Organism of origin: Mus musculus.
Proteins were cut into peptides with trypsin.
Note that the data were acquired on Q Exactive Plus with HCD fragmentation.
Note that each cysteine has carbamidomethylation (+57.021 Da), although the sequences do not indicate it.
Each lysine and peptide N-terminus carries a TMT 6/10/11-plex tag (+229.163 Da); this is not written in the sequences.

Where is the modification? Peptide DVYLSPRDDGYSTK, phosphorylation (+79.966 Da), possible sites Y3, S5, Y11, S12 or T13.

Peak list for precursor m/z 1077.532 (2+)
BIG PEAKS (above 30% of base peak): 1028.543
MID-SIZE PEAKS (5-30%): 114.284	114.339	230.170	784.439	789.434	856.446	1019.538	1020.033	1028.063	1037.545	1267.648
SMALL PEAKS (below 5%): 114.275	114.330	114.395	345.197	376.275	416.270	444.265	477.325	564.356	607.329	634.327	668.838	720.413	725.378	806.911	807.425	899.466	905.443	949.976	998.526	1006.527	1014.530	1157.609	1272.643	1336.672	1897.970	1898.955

DVYLS(+79.97)PRDDGYSTK, modified at S5. Looking at b3 at 607.329 and b4 at 720.413, the match is with S5, not with Y3. Putting the modification on S5 matches y9++ at 634.327, y5 at 784.439 and y9 at 1267.648; putting it on Y11 does not. Checked against y9++ at 634.327, y5 at 784.439 and y9 at 1267.648: S5 fits, no fit for S12.

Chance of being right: 99%
Interpreted peaks: cleaved tag 230.170, b1 345.197, y1 376.275, a2 416.270, b2 444.265, y2 477.325, y3 564.356, b3 607.329, y9++ 634.327, y10-H3PO4++ 668.838, b4 720.413, y11-H3PO4++ 725.378, y5 784.439, b5-H3PO4 789.434, y12-H3PO4++ 806.911, y13-H3PO4++ 856.446, y6 899.466, p-H3PO4++ 1028.543, b8-H3PO4 1157.609, y9 1267.648, b9-H3PO4 1272.643, y10-H3PO4 1336.672